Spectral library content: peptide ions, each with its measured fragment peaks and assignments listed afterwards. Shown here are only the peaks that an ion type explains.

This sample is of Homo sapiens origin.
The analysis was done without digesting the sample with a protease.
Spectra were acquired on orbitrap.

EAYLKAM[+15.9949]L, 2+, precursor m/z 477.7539
84.045 -- 118 = imm(E-H2O)
84.082 -- 238 = imm(K-NH3)
86.097 -- 1000 = imm(L/I)
102.056 -- 133 = a1
104.053 -- 30 = imm(M)
132.102 -- 108 = y1
136.076 -- 942 = imm(Y)
173.093 -- 187 = a2
201.087 -- 83 = b2
215.139 -- 45 = y2-CH4SO
219.081 -- 94 = int AM[+15.9949]
242.187 -- 39 = int LK
279.137 -- 76 = y2
286.177 -- 44 = y3-CH4SO
346.141 -- 38 = b3-H2O
347.177 -- 44 = int KAM[+15.9949]
350.176 -- 77 = y3
414.272 -- 103 = y4-CH4SO
459.227 -- 29 = b4-H2O
460.262 -- 43 = y4-H2O
527.360 -- 62 = y5-CH4SO
587.324 -- 34 = b5-H2O
591.354 -- 245 = y5
658.358 -- 150 = b6-H2O
690.423 -- 30 = y6-CH4SO
754.418 -- 93 = y6
759.407 -- 22 = b7-CH4SO
805.397 -- 17 = b7-H2O
Confidence: confident

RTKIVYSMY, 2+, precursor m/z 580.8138
84.081 -- 195 = imm(K-NH3)
86.097 -- 589 = imm(L/I)
104.054 -- 283 = imm(M)
112.088 -- 20 = imm(R-NH3)
136.076 -- 1000 = imm(Y)
182.082 -- 530 = y1
191.086 -- 138 = int SM-CO
219.080 -- 92 = int SM
223.108 -- 20 = int YS-CO
235.145 -- 24 = int VY-CO
251.102 -- 39 = int YS
263.137 -- 21 = int VY
313.122 -- 136 = y2
471.339 -- 31 = a4
499.336 -- 46 = b4
570.410 -- 59 = a5
598.403 -- 124 = b5
733.470 -- 74 = a6
761.466 -- 116 = b6
820.500 -- 71 = a7
830.486 -- 64 = b7-H2O
848.498 -- 106 = b7
Confidence: confident

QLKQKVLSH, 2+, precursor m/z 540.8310
84.045 -- 65 = imm(Q-NH3)
84.081 -- 374 = imm(K-NH3)
86.097 -- 62 = imm(L/I)
101.071 -- 58 = a1
101.108 -- 24 = imm(K)
110.072 -- 580 = imm(H)
156.077 -- 1000 = y1
214.156 -- 133 = a2
224.140 -- 152 = b2-H2O
225.098 -- 150 = y2-H2O
242.150 -- 40 = b2
243.109 -- 317 = y2
257.161 -- 26 = int KQ
352.236 -- 23 = b3-H2O
356.193 -- 125 = y3
370.245 -- 27 = b3
455.261 -- 81 = y4
481.280 -- 41 = b4-NH3
531.823 -- 112 = precursor-H2O 2+
583.351 -- 83 = y5
608.385 -- 28 = b5-H2O
609.377 -- 22 = b5-NH3
694.390 -- 48 = y6-NH3
711.413 -- 94 = y6
820.536 -- 47 = b7-H2O
821.526 -- 33 = b7-NH3
839.509 -- 200 = y7
907.569 -- 47 = b8-H2O
908.553 -- 76 = b8-NH3
Confidence: confident

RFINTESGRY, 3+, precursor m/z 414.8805
86.097 -- 230 = imm(L/I)
87.056 -- 102 = imm(N)
102.056 -- 326 = imm(E)
112.087 -- 57 = imm(R-NH3)
120.081 -- 70 = imm(F)
136.076 -- 224 = imm(Y)
145.061 -- 27 = int SG
182.082 -- 57 = y1
276.182 -- 69 = a2
287.152 -- 29 = b2-NH3
301.162 -- 48 = int SGR
304.177 -- 228 = b2
321.157 -- 58 = y2-NH3
338.184 -- 15 = y2
389.266 -- 189 = a3
395.206 -- 246 = y3
417.262 -- 421 = b3
430.207 -- 38 = int ESGR
482.237 -- 1000 = y4
503.313 -- 52 = a4
514.279 -- 38 = b4-NH3
531.305 -- 472 = b4
593.270 -- 155 = y5-H2O
604.360 -- 136 = a5
611.280 -- 196 = y5
614.342 -- 172 = b5-H2O
632.353 -- 184 = b5
712.329 -- 64 = y6
1242.625 -- 310 = precursor
Confidence: confident

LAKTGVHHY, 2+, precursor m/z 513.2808
72.082 -- 39 = imm(V)
84.082 -- 1000 = imm(K-NH3)
86.097 -- 564 = imm(L/I)
101.108 -- 48 = imm(K)
110.072 -- 728 = imm(H)
136.076 -- 123 = imm(Y)
157.134 -- 313 = a2
182.082 -- 67 = y1
185.129 -- 166 = b2
200.140 -- 253 = int AK
275.125 -- 98 = int HH
294.158 -- 44 = int GVH
301.131 -- 56 = y2-H2O
313.223 -- 24 = b3
319.141 -- 520 = y2
395.204 -- 144 = int TGVH
414.270 -- 58 = b4
422.743 -- 21 = b8 2+
431.216 -- 49 = int GVHH
456.198 -- 167 = y3
504.268 -- 97 = precursor-H2O 2+
612.287 -- 203 = y5
679.422 -- 32 = a7
689.406 -- 28 = b7-H2O
695.328 -- 148 = y6-H2O
707.421 -- 241 = b7
713.337 -- 808 = y6
841.428 -- 393 = y7
912.460 -- 220 = y8
Confidence: confident